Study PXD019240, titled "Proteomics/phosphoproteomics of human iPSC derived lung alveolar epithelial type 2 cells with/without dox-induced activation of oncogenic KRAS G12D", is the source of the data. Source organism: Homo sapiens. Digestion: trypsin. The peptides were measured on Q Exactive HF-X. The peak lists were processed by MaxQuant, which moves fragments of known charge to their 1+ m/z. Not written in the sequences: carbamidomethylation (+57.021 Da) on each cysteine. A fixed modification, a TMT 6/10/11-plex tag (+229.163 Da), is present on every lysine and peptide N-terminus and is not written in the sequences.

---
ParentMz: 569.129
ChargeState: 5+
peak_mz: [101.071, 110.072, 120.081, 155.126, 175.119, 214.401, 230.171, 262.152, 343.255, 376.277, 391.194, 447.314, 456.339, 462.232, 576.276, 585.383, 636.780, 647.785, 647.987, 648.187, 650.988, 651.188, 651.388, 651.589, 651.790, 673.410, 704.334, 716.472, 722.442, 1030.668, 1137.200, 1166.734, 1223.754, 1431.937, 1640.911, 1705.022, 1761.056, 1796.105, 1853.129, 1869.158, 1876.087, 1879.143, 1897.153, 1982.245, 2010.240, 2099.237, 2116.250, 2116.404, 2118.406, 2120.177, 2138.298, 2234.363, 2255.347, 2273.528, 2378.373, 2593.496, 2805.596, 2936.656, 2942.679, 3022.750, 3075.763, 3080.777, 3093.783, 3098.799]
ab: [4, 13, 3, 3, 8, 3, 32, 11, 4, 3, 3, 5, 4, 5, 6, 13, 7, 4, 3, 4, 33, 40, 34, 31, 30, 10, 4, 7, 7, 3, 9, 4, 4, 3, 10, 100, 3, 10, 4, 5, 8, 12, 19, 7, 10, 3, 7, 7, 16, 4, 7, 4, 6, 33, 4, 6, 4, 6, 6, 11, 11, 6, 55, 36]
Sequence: LLEHSKGAGSKTLQQNAESR 99%
Modifications: only the fixed ones; Elemental formula: C113[13C]12H212N33[15N]3O38; Calculated mass: 2840.6077 Da; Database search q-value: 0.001; Species: Homo sapiens; Observed mass: 2840.609 Da; Order taken from the database: S5-K6, A8-K11
Peak labels: 101.071 [imm. Q]; 110.072 [imm. H]; 175.119 [y1]; 230.171 [whole tag]; 262.152 [y2]; 343.255 [b1]; 391.194 [y3]; 456.339 [b2]; 462.232 [y4]; 576.276 [y5]; 585.383 [b3]; 704.334 [y6]; 722.442 [b4]; 1166.734 [b6]; 1223.754 [b7]; 1796.105 [b11]; 1869.158 [a12]; 1879.143 [b12-H2O]; 1897.153 [b12]; 1982.245 [a13]; 2010.240 [b13]; 2120.177 [y16]; 2138.298 [b14]